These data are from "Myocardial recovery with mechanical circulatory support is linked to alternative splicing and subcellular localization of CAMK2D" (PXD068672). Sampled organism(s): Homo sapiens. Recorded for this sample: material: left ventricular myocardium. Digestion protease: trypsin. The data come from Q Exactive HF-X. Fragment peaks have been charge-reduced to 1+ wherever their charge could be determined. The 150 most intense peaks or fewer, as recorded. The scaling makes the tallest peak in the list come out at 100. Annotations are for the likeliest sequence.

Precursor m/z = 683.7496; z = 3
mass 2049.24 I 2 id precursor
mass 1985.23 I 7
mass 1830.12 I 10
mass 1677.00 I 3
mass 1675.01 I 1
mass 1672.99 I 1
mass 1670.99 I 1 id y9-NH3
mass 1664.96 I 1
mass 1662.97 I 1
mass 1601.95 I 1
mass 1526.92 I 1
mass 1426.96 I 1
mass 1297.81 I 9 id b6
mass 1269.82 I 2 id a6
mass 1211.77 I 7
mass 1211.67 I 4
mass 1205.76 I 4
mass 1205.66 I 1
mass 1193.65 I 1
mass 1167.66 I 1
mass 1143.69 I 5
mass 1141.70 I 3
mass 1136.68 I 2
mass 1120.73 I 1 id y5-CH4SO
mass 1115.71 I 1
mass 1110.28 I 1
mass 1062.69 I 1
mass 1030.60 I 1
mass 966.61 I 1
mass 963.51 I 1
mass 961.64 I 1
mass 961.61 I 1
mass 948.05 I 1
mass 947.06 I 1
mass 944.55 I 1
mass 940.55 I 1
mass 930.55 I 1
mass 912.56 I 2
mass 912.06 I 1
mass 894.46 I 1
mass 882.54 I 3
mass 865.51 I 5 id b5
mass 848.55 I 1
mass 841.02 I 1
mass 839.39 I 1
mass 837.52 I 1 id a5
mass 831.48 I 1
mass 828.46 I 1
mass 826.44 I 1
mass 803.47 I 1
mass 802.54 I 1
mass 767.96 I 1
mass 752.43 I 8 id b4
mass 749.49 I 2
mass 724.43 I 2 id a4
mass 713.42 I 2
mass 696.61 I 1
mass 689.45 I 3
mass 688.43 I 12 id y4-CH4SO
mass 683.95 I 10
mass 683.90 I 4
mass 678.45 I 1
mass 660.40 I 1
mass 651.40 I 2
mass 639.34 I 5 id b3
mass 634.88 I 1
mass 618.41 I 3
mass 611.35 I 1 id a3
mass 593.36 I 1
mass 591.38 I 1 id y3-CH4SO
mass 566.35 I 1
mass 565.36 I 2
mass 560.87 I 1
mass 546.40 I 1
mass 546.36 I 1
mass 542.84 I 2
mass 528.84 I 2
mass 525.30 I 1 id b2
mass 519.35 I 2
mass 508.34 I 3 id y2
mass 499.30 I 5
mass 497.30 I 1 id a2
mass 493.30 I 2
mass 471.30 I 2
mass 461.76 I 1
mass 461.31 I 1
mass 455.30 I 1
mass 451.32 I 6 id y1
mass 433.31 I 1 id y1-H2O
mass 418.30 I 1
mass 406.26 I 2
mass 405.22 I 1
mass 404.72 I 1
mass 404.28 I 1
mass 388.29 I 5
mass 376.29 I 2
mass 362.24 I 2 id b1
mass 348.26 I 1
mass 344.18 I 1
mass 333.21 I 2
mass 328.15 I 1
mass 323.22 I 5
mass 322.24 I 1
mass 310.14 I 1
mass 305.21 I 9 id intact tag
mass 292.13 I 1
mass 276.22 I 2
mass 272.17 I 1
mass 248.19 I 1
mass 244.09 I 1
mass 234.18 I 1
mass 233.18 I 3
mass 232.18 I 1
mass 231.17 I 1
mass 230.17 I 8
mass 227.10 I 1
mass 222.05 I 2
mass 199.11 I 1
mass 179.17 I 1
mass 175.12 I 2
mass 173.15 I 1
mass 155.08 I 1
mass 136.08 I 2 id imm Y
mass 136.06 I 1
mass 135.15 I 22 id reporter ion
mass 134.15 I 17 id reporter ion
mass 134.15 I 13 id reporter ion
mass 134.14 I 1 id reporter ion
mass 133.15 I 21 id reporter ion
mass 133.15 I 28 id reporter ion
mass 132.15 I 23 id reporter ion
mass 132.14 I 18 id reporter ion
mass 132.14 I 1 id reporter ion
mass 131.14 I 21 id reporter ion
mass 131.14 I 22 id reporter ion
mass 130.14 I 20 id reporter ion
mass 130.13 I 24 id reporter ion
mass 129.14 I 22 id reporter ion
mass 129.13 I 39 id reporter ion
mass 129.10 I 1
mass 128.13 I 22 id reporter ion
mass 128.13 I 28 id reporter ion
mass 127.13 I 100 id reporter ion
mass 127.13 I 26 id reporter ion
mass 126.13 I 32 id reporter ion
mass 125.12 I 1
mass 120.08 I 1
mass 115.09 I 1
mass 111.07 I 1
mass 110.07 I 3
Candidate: (tmtpro)-GYNLLK(tmtpro)PM(ox)GK(tmtpro)
Confidence: 0.99
Lower-ranked matches: -
Modifications: a TMTpro tag on the N-terminus, a TMTpro tag on K6, oxidation on M8 and a TMTpro tag on K10; Monoisotopic mass: 2048.2274 Da; Bond coverage: 8 of 9; Source protein: Synaptic vesicle membrane protein VAT-1 homolog (VAT1, Q99536); Position in protein: 272-281; Protein's organism: Homo sapiens; Observed mass: 2048.227 Da; Stretches of unproven order: P7-M8